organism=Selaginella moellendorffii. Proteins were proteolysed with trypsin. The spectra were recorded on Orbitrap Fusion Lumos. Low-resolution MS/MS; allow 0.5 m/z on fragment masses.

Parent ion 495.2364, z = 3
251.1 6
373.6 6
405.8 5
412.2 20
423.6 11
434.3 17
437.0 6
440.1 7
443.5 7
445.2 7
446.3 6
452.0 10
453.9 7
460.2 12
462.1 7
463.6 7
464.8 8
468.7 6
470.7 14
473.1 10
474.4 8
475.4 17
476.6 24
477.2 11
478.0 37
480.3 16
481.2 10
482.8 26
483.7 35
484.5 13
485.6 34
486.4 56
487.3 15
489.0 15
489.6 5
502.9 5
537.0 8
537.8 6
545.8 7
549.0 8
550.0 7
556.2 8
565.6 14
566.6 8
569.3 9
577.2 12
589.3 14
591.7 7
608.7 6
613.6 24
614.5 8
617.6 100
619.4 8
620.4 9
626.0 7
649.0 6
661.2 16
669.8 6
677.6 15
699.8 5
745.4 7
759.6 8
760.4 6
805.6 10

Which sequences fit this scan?
#1 M[Dioxidation]SGGDHIHGGTVVGK (0.90)

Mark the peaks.
434.3: b(8)++ or y(9)++
480.3: b(5)
486.4: y(5)-NH3
487.3: y(5)-NH3 M+1
502.9: y(10)++
589.3: y(12)++
591.7: b(12)++
617.6: y(7) or y(13)++
661.2: y(14)++

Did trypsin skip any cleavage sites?
It has none.